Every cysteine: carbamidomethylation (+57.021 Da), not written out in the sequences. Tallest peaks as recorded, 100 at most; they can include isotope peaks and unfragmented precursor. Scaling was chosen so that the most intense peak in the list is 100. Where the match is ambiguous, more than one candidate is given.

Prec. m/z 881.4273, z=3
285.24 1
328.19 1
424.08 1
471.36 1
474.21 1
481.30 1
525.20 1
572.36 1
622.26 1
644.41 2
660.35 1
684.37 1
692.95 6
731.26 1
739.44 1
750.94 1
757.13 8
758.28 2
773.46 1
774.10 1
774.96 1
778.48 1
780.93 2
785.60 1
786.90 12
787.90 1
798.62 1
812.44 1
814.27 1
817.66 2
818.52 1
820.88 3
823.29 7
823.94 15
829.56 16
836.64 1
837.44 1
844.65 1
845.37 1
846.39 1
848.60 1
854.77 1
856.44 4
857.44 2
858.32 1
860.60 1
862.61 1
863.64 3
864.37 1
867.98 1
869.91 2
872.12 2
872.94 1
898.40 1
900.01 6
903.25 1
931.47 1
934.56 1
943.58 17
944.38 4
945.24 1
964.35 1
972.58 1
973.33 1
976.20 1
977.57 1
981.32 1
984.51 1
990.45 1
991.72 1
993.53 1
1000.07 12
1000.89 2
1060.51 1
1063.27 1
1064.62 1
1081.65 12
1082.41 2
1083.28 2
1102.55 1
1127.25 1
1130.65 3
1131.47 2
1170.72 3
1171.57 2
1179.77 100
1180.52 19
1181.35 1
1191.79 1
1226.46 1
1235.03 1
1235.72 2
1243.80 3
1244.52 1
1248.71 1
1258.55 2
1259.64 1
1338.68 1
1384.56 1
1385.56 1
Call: GVQPVYLSSAQKPCTGANCVTYNK, 99%
PTMs: only the fixed ones
Elemental formula: C113H180N32O37S2
Theoretical neutral mass: 2641.2629 Da
Precursor error: -1.1 ppm
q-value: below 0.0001
Protein match: Fibropellin-1 (A0A8W8JHD7)
Protein's organism: Magallana gigas
Neutral mass: 2641.260 Da
Order taken from the database: G1-V2, P4-V5, P13-K24
What each peak is: y21^2+ = 1179.77, y17^2+ = 943.58, y22^3+ = 829.56, y18^2+ = 1000.07, y19^2+ = 1081.65, y21^3+ = 786.90, y13^2+ = 757.13, y16^2+ = 900.01, y12^2+ = 692.95, y15^2+ = 856.44, y22^2+ = 1243.80, y14^2+ = 820.88, b11 = 1130.65, y21-H2O^2+ = 1170.72

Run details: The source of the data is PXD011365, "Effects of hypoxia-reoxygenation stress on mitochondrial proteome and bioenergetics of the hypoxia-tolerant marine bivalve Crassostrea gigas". The sample comes from Magallana gigas. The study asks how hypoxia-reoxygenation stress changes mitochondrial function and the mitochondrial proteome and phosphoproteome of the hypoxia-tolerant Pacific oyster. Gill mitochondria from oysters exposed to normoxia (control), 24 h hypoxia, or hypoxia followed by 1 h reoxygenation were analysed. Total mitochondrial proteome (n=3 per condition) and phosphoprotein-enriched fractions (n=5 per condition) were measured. Recorded for this sample: material: gill mitochondria; extract: phosphoprotein-enriched mitochondrial proteins. For digestion, trypsin was used. MS2 resolution: low (0.5 m/z tolerance).